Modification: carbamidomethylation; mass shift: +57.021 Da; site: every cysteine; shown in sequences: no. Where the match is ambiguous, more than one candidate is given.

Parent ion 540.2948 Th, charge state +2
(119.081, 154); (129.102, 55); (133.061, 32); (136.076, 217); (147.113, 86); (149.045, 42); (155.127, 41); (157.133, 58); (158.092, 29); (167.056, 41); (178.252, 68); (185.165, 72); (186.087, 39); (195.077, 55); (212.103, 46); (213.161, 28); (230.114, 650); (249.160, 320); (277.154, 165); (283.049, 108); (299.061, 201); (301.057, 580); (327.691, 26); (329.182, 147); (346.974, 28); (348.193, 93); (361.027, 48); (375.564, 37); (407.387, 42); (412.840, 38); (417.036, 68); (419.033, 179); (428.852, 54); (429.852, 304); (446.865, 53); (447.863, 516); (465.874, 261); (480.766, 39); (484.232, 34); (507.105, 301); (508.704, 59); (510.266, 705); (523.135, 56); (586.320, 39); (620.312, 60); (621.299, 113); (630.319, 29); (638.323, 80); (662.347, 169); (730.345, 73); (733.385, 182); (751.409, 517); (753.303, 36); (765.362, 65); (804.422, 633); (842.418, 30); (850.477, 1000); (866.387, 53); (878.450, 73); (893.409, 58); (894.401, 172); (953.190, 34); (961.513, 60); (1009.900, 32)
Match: TQVLQPEEK[Label:13C(6)15N(2)], probability 99%
PTMs: a heavy SILAC label on K9; Calculated mass: 1078.5750 Da; Intensity explained: 36%; Bonds covered: 5 of 8; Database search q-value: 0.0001; Protein's organism: Homo sapiens; Residues the ladder does not order: T1-Q2, P6-E8
Labelled peaks:
155.127: y1
212.103: b2-H2O
230.114: b2
329.182: b3
480.766: y8-H2O 2+
510.266: y4
620.312: y5-H2O
621.299: y5-NH3
638.323: y5
751.409: y6
850.477: y7
961.513: y8-NH3

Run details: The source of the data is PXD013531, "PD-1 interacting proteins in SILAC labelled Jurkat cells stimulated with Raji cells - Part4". Material from Homo sapiens was analysed. Experimental condition: strain: Jurkat T cells with heavy-labelled Raji B cells; material: PD-1-OST affinity-purified complexes from cell lysate; extract: Strep-Tactin affinity purification. Digestion of the proteins employed trypsin. The instrument used was Orbitrap Fusion Lumos. Charge deconvolution was applied to those fragments whose charge was readable.